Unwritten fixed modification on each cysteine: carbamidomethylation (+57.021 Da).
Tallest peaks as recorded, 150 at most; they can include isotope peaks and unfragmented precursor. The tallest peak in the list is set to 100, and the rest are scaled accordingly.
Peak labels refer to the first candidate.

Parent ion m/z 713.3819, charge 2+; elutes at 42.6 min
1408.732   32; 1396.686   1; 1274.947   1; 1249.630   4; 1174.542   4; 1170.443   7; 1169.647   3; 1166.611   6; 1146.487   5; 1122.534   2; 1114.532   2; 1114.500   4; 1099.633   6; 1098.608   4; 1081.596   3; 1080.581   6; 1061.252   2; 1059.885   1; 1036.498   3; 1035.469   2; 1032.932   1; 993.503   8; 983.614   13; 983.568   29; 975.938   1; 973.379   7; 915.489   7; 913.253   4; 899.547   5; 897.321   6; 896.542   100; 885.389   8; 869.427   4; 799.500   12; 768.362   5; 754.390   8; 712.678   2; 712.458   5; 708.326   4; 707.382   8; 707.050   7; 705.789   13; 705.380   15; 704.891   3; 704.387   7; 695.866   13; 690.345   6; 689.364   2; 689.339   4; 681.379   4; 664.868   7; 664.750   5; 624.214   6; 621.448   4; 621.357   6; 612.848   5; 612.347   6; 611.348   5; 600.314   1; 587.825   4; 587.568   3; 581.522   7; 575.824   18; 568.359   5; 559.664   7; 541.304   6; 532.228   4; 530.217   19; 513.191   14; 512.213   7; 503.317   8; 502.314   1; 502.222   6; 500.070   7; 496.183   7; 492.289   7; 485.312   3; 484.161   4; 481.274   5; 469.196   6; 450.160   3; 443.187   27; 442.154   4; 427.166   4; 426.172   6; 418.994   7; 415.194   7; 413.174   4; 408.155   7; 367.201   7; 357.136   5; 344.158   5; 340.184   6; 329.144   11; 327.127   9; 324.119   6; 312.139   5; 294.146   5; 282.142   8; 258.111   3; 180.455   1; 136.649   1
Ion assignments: 896.542 y8, 983.568 y9, 443.187 b5, 530.217 b6, 575.824 y11-H2O^2, 513.191 b6-NH3, 799.500 y7, 329.144 b4, 282.142 int. PSP, 492.289 y9^2, 512.213 b6-H2O, 415.194 a5, 502.222 a6, 1080.581 y10-NH3, 340.184 int. PLE, 611.348 y12-H2O^2, 258.111 b3, 1035.469 b11-H2O, 502.314 y4
Candidate: GEAANSPSPLELLK
Conf.: 90%
Mods: none
Formula: C62H104N16O22
Monoisotopic mass: 1424.7511 Da
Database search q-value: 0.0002
Neutral mass: 1424.749 Da
Order not shown by the fragments: G1-A3, S8-L10, E11-K14

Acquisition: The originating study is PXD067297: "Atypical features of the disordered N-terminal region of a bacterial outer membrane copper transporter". Taxon: Caulobacter vibrioides NA1000. enzyme=trypsin. Which instrument? timsTOF Pro.